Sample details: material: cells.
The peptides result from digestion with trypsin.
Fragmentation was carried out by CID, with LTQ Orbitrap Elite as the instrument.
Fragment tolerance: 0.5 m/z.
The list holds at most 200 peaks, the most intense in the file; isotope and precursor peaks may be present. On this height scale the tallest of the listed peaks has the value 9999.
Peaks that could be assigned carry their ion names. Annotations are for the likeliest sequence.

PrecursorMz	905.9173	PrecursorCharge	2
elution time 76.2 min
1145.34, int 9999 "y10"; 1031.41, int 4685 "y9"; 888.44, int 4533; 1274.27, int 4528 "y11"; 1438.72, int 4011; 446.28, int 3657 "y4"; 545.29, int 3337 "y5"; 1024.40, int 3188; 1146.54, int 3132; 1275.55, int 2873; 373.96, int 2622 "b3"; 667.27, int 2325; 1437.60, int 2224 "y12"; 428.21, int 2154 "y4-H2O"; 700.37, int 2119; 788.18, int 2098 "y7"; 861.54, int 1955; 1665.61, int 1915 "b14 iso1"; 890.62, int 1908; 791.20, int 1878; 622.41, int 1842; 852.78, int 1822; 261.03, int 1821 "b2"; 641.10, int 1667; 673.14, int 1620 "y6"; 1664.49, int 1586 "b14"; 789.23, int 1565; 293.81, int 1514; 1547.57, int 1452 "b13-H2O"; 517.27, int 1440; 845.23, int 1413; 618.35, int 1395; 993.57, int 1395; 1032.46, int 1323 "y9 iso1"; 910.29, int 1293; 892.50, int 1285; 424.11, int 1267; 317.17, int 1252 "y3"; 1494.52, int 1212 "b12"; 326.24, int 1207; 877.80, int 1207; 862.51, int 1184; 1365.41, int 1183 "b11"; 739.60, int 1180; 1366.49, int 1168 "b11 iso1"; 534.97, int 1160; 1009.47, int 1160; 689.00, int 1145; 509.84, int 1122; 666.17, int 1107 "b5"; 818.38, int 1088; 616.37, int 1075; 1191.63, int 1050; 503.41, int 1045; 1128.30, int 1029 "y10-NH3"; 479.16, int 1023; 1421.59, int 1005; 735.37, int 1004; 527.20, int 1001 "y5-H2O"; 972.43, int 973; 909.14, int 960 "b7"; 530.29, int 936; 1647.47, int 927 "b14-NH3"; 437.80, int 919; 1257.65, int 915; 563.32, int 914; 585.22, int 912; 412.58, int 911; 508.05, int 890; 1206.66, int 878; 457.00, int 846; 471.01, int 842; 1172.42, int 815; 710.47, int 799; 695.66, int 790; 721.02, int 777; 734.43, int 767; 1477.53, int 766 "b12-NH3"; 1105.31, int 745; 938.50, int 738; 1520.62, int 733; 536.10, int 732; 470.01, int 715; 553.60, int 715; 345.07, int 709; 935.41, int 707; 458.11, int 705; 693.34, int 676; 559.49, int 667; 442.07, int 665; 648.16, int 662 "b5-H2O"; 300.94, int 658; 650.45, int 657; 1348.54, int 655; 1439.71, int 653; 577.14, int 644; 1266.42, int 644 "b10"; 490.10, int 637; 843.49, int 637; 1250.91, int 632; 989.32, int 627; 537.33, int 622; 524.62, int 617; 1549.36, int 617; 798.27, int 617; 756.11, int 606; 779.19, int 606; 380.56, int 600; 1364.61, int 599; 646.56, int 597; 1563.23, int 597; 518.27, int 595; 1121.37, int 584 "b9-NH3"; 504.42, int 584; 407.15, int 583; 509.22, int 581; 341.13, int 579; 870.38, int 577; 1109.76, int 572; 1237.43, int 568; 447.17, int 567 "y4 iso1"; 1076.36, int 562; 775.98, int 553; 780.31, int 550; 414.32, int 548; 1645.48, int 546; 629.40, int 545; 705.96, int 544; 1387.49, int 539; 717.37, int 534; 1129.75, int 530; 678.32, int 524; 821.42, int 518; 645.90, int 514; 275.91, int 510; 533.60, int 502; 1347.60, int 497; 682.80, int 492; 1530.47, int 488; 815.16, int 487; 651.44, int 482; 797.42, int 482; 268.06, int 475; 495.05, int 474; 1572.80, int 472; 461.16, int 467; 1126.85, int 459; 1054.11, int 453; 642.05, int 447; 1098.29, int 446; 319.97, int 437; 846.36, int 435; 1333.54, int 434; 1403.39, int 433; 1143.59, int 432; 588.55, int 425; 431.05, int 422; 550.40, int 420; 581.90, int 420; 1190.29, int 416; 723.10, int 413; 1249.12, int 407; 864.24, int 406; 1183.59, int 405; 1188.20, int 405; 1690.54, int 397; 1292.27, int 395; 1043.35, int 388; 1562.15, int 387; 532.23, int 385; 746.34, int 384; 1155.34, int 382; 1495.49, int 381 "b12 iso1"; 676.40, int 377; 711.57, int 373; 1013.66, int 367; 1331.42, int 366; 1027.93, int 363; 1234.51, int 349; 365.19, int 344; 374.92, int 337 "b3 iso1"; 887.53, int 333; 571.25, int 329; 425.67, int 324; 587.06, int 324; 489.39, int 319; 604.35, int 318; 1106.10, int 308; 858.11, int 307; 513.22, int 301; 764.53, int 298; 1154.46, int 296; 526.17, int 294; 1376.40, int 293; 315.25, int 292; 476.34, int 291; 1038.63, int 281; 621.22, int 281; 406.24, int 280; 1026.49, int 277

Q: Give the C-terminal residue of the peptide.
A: The residue is lysine (K).

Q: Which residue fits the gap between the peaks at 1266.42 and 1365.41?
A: The spacing of 98.99 matches valine (V), whose residue mass is 99.07.

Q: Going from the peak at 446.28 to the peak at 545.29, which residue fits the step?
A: Gap: 99.01 | Match: valine (V) | Residue mass: 99.07

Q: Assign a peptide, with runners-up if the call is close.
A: MEIYENENDQVEAVK
Estimated confidence: high, 99%

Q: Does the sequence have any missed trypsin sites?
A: No.

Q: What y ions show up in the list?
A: y3, y4, y5, y6, y7, y9, y10, y11 and y12.

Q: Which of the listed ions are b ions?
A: b2, b3, b5, b7, b10, b11, b12 and b14.

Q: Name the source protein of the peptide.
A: Ancillary SecYEG translocon subunit (yfgM, P76576), residues 1 to 15.